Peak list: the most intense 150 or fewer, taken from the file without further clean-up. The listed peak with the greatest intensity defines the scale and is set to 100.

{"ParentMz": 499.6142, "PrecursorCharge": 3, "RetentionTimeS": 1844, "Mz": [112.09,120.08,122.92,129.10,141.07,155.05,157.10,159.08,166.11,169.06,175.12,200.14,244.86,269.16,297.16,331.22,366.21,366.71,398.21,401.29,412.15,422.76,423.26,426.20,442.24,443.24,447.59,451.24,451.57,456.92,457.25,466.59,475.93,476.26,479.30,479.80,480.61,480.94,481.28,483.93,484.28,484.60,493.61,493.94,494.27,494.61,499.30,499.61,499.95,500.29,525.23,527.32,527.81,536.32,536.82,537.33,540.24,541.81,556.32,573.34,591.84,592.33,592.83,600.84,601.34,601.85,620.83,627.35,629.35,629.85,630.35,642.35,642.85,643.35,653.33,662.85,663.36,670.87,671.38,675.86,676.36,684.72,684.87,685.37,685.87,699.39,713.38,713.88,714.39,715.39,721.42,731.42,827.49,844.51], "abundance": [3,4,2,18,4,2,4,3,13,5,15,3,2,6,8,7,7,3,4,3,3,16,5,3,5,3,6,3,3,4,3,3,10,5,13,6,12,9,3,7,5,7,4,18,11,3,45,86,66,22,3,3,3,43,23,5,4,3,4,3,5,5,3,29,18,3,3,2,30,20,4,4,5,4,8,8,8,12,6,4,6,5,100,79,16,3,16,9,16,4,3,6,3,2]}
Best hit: GVT[Dehydrated]GENLLSALERR
Match confidence: good
Modified residues: dehydration on T3 | Precursor error: +6.7 ppm | Explained intensity: 60% | Bond coverage: 10 of 13 | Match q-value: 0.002 | Measured neutral mass: 1495.821 Da | Residues the ladder does not order: S9-E12
Fragment annotation: 175.12 = y1; 331.22 = y2; 166.11 = y2++; 731.42 = y6; 366.21 = y6++; 844.51 = y7; 422.76 = y7++; 479.30 = y8++; 536.32 = y9++; 600.84 = y10++; 629.35 = y11++; 670.87 = y12++; 447.59 = y12+++; 480.61 = y13+++; 157.10 = b2; 297.16 = b4; 426.20 = b5; 540.24 = b6; 653.33 = b7; 556.32 = y4-NH3; 627.35 = y5-NH3; 714.39 = y6-NH3; 827.49 = y7-NH3; 527.32 = y9-H2O++; 527.81 = y9-NH3++; 591.84 = y10-H2O++; 592.33 = y10-NH3++; 620.83 = y11-NH3++; 129.10 = a2; 269.16 = a4; 493.61 = p-H2O+++; 493.94 = p-NH3+++; 499.61 = p+++; 141.07 = int(T[Dehydrated]G); 159.08 = int(SA); 112.09 = imm R-NH3; 366.71 = y6++ isotope; 423.26 = y7++ isotope; 479.80 = y8++ isotope; 480.94 = y13+++ isotope; 481.28 = y13+++ 2nd isotope; 494.27 = p-NH3+++ isotope; 494.61 = p-NH3+++ 2nd isotope; 499.95 = p+++ isotope; 500.29 = p+++ 2nd isotope; 536.82 = y9++ isotope; 537.33 = y9++ 2nd isotope; 592.83 = y10-NH3++ isotope; 601.34 = y10++ isotope; 601.85 = y10++ 2nd isotope; 629.85 = y11++ isotope; 630.35 = y11++ 2nd isotope; 715.39 = y6-NH3 isotope

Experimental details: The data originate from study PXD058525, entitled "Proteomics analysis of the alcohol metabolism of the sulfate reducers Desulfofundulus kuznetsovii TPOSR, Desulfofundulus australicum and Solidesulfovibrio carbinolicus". Experimental condition: material: cells; genotype: wild type; treatment: electron donor: ethanol; dose: 20 mM; medium: sulfate basal medium with cobalt and vitamin B12; time: mid-exponential phase. Protease: trypsin. Precursors were fragmented using HCD; instrument: Orbitrap Exploris 480.